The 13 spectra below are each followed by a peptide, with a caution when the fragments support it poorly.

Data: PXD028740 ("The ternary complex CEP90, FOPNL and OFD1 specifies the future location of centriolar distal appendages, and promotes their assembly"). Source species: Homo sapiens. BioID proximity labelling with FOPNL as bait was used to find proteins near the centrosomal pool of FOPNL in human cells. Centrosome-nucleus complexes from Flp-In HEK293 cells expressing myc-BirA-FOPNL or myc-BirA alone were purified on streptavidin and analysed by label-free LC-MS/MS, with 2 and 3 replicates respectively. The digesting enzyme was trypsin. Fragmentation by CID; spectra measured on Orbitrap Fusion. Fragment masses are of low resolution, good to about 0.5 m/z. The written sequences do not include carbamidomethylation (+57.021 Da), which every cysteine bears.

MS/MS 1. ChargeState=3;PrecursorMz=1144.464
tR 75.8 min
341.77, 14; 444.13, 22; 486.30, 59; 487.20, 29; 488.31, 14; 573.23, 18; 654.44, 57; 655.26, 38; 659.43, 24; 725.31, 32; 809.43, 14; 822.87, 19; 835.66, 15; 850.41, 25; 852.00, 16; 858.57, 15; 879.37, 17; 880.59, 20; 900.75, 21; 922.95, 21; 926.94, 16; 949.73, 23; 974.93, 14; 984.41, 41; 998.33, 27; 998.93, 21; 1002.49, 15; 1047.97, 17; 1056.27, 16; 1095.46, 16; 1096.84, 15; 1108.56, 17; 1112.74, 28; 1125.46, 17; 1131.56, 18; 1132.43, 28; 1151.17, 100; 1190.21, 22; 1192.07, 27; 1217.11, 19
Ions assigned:
ion	m/z
y(6)	486.30
y(8) +PA	654.44
y(9) +A	725.31
b(6)	659.43
b(9) +PEV	984.41
b(10) +M(ox)	1131.56
Top hit: EAELESPEVM(ox)PEEEDEDDEDGGEEAPAPGGAGK selected as M+1 (tentative, 60%); or none of these (tentative, 40%)
Observed mass: 3430.370 Da (M+1 peak)

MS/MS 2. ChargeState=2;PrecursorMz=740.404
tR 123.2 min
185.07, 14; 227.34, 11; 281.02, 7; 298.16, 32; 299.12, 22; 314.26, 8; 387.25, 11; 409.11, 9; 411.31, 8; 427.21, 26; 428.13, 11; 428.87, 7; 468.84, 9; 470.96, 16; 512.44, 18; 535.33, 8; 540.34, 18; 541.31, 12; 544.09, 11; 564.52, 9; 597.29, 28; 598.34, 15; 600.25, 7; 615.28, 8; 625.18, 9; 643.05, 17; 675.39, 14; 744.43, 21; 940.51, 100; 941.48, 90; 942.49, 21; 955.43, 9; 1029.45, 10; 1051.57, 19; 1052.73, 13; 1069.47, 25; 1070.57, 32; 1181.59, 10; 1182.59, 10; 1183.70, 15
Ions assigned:
ion	m/z
y(3) +ACH	387.25
y(5) +PI	597.29
y(6) +F	744.43
y(8) +PV	940.51
y(8)++	470.96
y(9) +E	1069.47
y(9)++	535.33
b(2) +LA	185.07
b(3) +L	298.16
b(4) +L	411.31
b(5) +E	540.34
y(9)-H2O	1051.57
a(5)	512.44
y(9)-H2O 13C	1052.73
Top hit: LALLEPVFPIACH (firm, 99%)
Modified residues: only the fixed ones
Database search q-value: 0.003
Protein: M-phase phosphoprotein 8 (MPHOSPH8, Q99549)
Position in protein: 742-754
Observed mass: 1478.793 Da

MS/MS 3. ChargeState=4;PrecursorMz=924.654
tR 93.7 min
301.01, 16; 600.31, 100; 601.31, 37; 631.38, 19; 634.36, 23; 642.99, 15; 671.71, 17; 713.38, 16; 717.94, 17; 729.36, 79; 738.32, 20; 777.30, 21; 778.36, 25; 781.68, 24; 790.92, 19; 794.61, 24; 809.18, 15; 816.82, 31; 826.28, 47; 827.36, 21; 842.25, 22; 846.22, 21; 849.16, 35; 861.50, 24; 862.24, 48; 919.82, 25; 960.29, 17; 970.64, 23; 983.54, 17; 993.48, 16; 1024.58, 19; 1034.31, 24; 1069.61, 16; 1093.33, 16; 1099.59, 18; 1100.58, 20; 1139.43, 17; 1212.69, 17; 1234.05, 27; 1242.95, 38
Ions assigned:
ion	m/z
y(5)	600.31
y(6) +I	713.38
y(7) +E	842.25
y(8) +Q	970.64
y(9) +E	1099.59
y(10) +I	1212.69
b(15)++	826.28
b(16)++ +A	861.50
b(19)++ +SEE	1034.31
b(23)++	1242.95
y(5) 13C	601.31
Top hit: N(deam)GFPHPEPDCNPSEAASEESNSEIEQEIPVEQK (tentative, 60%); or NGFPHPEPDCN(deam)PSEAASEESNSEIEQEIPVEQK (speculative, 10%); or none of these (speculative, 30%)
Positional isomers that this scan does not fully resolve.
Observed mass: 3694.587 Da

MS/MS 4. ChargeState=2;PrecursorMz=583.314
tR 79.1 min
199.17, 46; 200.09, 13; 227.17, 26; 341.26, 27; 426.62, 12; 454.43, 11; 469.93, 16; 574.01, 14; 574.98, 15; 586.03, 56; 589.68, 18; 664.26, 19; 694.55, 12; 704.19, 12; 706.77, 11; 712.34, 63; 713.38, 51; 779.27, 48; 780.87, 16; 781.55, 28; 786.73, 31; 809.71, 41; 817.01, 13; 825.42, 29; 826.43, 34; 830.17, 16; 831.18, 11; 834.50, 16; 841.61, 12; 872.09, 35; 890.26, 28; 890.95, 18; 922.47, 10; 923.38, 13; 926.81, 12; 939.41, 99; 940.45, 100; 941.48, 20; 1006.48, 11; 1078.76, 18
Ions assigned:
ion	m/z
y(6)	712.34
y(7) +I	825.42
y(8) +N	939.41
b(2) +LI	227.17
b(3) +N	341.26
b(4) +I	454.43
y(8)-NH3	922.47
a(2)	199.17
Top hit: LINIESFSSR (fair, 75%); or none of these (speculative, 25%)
Observed mass: 1164.613 Da

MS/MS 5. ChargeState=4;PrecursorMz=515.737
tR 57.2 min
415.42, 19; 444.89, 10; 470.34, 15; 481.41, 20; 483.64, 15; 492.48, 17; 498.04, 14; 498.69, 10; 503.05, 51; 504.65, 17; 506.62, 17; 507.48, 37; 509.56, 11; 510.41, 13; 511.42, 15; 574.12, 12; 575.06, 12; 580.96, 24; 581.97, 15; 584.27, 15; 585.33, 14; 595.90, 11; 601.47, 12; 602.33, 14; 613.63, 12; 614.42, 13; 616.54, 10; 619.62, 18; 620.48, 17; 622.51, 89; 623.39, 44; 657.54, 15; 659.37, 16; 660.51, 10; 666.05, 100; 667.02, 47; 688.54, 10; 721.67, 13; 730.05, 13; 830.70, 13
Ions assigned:
ion	m/z
y(4)	470.34
y(8)++	492.48
y(10)++ +PY	622.51
y(11)++ +S	666.05
b(5)	602.33
b(5)-H2O	584.27
y(14)++ or b(14)-H2O++	830.70
parent-H2O++++	511.42
Top hit: WDVNSQSPYHNFDSVHK (firm, 99%)
Modified residues: none
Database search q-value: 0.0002
Protein: Protein NEDD1 (NEDD1, Q8NHV4)
Position in protein: 190-206
Observed mass: 2058.919 Da

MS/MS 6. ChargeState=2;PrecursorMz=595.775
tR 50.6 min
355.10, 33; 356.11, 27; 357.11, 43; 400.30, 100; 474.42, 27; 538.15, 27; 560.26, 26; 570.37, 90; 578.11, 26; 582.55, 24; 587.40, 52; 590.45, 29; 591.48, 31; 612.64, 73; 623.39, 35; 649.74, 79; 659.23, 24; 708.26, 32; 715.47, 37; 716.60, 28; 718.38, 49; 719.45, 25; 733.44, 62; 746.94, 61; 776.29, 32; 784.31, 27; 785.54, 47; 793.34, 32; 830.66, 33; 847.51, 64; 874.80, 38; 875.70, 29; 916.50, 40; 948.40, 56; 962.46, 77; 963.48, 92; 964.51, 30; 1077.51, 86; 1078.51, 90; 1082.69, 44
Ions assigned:
ion	m/z
y(4)	474.42
y(6) +ED	718.38
y(7) +E	847.51
y(8) +D	962.46
y(9) +D	1077.51
y(6) 13C	719.45
Top hit: LDDEEDLDVK (firm, 99%)
Modified residues: none
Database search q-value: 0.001
Protein: Pre-mRNA-splicing factor 38B (PRPF38B, Q5VTL8)
Position in protein: 182-191
Observed mass: 1189.535 Da

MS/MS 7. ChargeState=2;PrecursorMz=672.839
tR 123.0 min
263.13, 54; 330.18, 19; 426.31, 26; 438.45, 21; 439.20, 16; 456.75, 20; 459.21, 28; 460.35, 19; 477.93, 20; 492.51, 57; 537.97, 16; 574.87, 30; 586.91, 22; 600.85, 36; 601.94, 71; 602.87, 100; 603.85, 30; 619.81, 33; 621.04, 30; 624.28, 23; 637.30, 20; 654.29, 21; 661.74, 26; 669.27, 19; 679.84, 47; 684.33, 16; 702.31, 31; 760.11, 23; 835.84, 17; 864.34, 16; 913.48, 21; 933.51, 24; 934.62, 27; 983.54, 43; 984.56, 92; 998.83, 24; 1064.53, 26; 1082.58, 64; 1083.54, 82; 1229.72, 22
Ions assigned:
ion	m/z
y(2) +IM	263.13
b(3) +SLE	330.18
b(4) +E	459.21
b(7) +GEG	702.31
b(10) +PIA	983.54
b(11) +V	1082.58
b(7)-H2O	684.33
b(11)-H2O	1064.53
Top hit: SLEEGEGPIAVIM (fair, 80%); or none of these (speculative, 20%)
Observed mass: 1343.663 Da

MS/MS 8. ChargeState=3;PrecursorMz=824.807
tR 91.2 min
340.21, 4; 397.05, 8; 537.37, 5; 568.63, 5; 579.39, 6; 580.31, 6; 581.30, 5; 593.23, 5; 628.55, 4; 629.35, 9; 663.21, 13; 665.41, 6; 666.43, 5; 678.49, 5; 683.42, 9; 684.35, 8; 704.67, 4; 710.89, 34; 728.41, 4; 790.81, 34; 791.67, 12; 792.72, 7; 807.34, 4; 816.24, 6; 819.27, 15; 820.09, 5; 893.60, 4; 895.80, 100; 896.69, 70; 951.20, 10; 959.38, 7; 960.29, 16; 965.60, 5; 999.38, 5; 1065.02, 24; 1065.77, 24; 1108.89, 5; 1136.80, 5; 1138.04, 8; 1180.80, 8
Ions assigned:
ion	m/z
y(7)++	397.05
y(15)++	790.81
y(17)++ +PI	895.80
y(20)++ +PLQ	1065.02
y(22)++ +GS	1136.80
b(7)	683.42
b(9) +PI	893.60
y(6)-NH3	678.49
b(6)-H2O	537.37
b(7)-H2O	665.41
y(12)++ or b(14)-H2O++	663.21
Top hit: LSGSPLQPIPASPPPQIPPGLRPR (good, 90%)
Modified residues: none
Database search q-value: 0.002
Protein: DNA-directed RNA polymerase I subunit RPA34 (POLR1G, O15446)
Position in protein: 125-148
Observed mass: 2471.399 Da

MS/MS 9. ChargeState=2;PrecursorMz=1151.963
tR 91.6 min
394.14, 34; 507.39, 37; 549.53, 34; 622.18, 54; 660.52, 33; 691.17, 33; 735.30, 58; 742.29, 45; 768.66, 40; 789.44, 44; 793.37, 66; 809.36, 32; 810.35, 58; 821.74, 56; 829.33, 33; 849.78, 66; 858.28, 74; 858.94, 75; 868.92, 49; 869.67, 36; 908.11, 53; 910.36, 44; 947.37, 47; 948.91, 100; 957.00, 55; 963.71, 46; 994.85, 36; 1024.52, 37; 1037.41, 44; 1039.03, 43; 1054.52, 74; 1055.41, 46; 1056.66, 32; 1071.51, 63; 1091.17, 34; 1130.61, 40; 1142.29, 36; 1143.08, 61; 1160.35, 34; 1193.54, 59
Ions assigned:
ion	m/z
y(6)	742.29
y(7) +S	829.33
b(4)	507.39
b(5) +D	622.18
b(6) +I	735.30
b(9) +SSD	1024.52
parent-H2O++	1143.08
Top hit: VEYDDISSDSDTFSDDM(ox)AFK (fair, 70%); or none of these (speculative, 30%)
Observed mass: 2301.911 Da

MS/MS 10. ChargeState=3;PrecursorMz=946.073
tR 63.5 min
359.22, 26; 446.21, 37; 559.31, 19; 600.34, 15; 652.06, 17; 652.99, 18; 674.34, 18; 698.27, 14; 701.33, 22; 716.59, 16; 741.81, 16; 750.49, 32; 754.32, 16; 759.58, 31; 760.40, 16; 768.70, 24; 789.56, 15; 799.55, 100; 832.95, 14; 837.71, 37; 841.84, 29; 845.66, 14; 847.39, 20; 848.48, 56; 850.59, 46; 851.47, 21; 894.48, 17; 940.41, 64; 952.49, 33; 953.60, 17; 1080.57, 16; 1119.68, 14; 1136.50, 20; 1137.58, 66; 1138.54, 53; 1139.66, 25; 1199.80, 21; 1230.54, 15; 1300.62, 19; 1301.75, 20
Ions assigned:
ion	m/z
y(3) +PSR	359.22
y(4) +S	446.21
y(5) +L	559.31
y(6) +D	674.34
y(8) +DY	952.49
y(9) +Q	1080.57
y(10) +G	1137.58
y(11) +Y	1300.62
y(16)++	850.59
b(10)	1136.50
b(15)++	768.70
b(15)-H2O++	759.58
y(8) 13C	953.60
y(10) 13C	1138.54
y(11) 13C	1301.75
Top hit: WSDSSKQDDSPSGASYGQDYDLSPSR selected as M+1 (good, 90%)
Modified residues: none
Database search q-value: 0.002
Protein: Cyclin-dependent kinase 12 (CDK12, Q9NYV4)
Position in protein: 227-252
Observed mass: 2835.197 Da (M+1 peak)

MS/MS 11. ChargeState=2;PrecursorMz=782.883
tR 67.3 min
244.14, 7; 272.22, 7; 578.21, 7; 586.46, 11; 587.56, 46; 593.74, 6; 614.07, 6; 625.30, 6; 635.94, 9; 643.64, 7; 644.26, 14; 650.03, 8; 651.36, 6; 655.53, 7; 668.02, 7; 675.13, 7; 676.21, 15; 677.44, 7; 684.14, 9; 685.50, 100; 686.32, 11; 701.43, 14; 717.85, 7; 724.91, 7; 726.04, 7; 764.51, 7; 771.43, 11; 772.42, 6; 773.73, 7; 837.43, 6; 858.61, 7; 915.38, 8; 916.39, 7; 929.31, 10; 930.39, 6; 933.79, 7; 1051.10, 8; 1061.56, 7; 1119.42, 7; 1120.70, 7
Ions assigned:
ion	m/z
y(2) +PR	272.22
y(5) +VTD	587.56
y(7) +PS	771.43
y(8) +S	858.61
y(9) +G	915.38
y(11) +GF	1119.42
y(7) 13C	772.42
Top hit: TSLGSGFGSPSVTDPR (fair, 65%); or none of these (speculative, 35%)
Observed mass: 1563.751 Da

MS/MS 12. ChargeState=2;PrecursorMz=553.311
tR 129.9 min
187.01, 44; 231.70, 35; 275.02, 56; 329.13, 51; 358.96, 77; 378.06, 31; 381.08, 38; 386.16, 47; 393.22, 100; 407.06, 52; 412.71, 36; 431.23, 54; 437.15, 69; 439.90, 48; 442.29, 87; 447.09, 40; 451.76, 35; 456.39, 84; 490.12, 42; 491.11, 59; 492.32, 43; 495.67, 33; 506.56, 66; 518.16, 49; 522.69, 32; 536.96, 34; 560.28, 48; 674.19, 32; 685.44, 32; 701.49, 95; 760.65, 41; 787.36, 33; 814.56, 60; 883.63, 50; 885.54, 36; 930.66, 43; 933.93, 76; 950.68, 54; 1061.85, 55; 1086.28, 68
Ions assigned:
ion	m/z
y(5)	518.16
b(3) +TEF	378.06
b(4) +L	491.11
b(6) +PL	701.49
b(7) +L	814.56
Top hit: TEFLPLLSVS (fair, 70%); or none of these (speculative, 30%)
Observed mass: 1104.607 Da

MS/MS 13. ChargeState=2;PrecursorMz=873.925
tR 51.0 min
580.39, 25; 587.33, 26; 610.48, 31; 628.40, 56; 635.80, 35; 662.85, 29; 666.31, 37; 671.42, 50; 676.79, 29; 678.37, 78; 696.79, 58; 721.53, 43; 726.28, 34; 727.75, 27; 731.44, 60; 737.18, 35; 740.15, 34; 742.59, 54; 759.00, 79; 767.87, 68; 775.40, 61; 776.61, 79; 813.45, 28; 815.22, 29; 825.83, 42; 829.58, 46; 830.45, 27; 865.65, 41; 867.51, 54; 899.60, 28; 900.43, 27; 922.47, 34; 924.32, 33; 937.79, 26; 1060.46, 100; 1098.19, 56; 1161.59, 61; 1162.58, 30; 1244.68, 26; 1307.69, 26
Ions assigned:
ion	m/z
y(6)	671.42
y(7) +A	742.59
y(8) +S	829.58
y(10) +CA	1060.46
y(11) +T	1161.59
y(13)++ +GL	666.31
y(16)++ +AGG	759.00
y(8) 13C	830.45
y(11) 13C	1162.58
Top hit: TEAGGGLTCASAPQGTLR (good, 90%)
Modified residues: only the fixed ones
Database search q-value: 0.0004
Protein: DNA-directed RNA polymerase I subunit RPA34 (POLR1G, O15446)
Position in protein: 99-116
Observed mass: 1745.835 Da